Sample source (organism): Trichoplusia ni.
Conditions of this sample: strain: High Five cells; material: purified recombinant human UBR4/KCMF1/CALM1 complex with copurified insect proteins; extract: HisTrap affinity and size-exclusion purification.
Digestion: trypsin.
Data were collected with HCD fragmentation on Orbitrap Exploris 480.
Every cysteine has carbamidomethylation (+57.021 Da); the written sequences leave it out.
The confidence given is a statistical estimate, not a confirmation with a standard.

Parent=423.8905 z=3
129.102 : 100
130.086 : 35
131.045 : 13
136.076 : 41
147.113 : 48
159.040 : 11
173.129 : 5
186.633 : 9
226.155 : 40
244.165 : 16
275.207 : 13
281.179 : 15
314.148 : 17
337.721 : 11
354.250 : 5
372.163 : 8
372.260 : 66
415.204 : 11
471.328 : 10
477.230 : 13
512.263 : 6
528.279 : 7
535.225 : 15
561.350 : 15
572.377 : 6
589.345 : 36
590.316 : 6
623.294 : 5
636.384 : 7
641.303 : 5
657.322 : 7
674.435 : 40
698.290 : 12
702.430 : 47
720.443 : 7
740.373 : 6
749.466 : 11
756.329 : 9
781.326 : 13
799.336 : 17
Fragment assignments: y1-18 at 129.10, y1-17 at 130.09, a1 at 131.05, immonium Y at 136.08, y1 at 147.11, b1 at 159.04, y3(2+) at 186.63, int PK at 226.16, y2 at 275.21, y3-18 at 354.25, b3 at 372.16, y3 at 372.26, y4 at 471.33, b4 at 535.23, y5 at 572.38, b5 at 698.29, b6-18 at 781.33, b6 at 799.34
Peptide matches:
- (carb)-DGRYYTVPKK | 75%
- anything else | 25%
Observed mass: 1268.650 Da